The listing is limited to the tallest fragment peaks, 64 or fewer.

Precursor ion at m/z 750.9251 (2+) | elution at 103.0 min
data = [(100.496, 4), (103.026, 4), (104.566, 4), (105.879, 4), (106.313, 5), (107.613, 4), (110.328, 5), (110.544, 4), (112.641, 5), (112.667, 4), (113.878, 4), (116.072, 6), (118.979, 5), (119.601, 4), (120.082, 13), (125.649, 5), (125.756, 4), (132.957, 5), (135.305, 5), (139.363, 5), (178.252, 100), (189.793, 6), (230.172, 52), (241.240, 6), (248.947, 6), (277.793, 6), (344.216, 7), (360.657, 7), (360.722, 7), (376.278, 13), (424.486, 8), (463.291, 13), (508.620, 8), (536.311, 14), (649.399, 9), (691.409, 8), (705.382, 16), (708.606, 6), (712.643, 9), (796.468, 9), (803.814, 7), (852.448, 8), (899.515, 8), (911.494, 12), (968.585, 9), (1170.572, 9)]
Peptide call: [TMT6plex]-NFVDFIC[Carbamidomethyl]K[TMT6plex]
Conf.: secure
Elemental formula: C64[13C]8H111N13[15N]2O17S
Backbone bonds with an ion: 6 of 7
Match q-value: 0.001
Source protein: GP21 protein (Dhaf_4387, B8FVJ0)
Location: 81-88
Protein's organism: Desulfitobacterium hafniense
Precursor neutral mass: 1499.836 Da
Stretches of unproven order: F2-V3
What each peak is: 120.082 -> F immonium; 230.172 -> whole tag; 344.216 -> b1; 376.278 -> y1; 463.291 -> a2; 536.311 -> y2; 649.399 -> y3; 705.382 -> b4; 796.468 -> y4; 852.448 -> b5; 911.494 -> y5

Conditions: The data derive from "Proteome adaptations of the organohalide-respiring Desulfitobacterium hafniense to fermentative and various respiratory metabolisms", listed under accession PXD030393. Species sampled: Desulfitobacterium hafniense DCB-2. Experimental condition: strain: DCB-2; material: cells; extract: OFF-Gel peptide fraction; fraction: 06. Proteolysis: trypsin. The mass spectrometer used was Orbitrap Fusion Lumos, with HCD as the fragmentation method.